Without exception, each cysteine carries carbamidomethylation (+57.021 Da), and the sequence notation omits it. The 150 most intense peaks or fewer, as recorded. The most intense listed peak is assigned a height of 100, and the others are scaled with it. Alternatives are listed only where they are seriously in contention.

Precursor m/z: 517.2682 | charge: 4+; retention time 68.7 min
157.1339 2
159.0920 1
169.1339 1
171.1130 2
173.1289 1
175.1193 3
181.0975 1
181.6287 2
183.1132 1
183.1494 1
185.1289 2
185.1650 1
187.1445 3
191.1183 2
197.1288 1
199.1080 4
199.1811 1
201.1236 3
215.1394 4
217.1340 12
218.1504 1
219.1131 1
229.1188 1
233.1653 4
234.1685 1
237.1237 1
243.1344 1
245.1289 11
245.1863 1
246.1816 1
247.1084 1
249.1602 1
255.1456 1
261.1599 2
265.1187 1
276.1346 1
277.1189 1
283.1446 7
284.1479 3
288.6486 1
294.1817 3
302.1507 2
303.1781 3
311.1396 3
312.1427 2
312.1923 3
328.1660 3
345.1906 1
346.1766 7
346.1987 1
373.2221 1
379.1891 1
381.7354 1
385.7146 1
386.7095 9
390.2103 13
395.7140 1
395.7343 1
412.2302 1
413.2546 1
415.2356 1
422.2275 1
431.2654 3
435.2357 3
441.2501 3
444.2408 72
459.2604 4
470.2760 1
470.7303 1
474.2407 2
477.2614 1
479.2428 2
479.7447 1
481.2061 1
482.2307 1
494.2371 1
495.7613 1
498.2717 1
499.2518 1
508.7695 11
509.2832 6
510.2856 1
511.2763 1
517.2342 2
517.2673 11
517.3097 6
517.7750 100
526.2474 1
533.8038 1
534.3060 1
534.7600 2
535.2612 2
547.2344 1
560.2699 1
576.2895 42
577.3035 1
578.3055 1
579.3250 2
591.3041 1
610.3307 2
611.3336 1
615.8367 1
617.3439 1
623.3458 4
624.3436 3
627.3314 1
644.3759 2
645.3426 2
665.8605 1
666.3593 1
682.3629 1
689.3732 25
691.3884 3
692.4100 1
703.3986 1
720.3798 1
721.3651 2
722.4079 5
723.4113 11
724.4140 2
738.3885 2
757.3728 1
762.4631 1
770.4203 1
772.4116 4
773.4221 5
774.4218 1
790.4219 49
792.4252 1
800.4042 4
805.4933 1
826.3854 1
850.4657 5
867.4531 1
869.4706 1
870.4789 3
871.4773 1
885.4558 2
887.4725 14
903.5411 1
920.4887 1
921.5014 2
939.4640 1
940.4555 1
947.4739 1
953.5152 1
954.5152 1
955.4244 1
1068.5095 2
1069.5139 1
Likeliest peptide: LEDLHGFQQLFQTPGHAK
Confidence: high, 90%
PTMs: none
Chemical formula: C94H140N26O27
Theoretical neutral mass: 2065.0381 Da
Matched intensity: 8%
Backbone bonds with an ion: 9 of 17
Neutral mass: 2065.044 Da
Ions assigned: 218.1504 y2 +AK, 412.2302 y4 +GH, 509.2832 y5 +P, 255.1456 y5²⁺, 610.3307 y6 +T, 738.3885 y7 +Q, 885.4558 y8 +F, 243.1344 b2 +LE, 940.4555 b8, 470.7303 b8²⁺, 1068.5095 b9 +Q, 534.7600 b9²⁺, 591.3041 b10²⁺ +L, 201.1236 y2-NH3, 720.3798 y7-H2O, 721.3651 y7-NH3, 867.4531 y8-H2O, 526.2474 b9-NH3²⁺, 215.1394 a2, 517.2673 precursor⁴⁺, 510.2856 y5 iso1, 535.2612 b9²⁺ iso1, 611.3336 y6 iso1, 1069.5139 b9 iso1

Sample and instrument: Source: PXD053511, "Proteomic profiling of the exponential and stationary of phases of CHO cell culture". This sample is of Cricetulus griseus origin. Recorded for this sample: strain: CHO-K1GS (non-antibody producing); material: cell pellet; medium: CD FortiCHO with 4 mM L-glutamine; treatment: cycloheximide before harvest; dose: 100 µg/ml for 5 min; time: 96 h (exponential phase). The digesting enzyme was trypsin. The fragmentation method was HCD, and the measurements were made on Orbitrap Eclipse.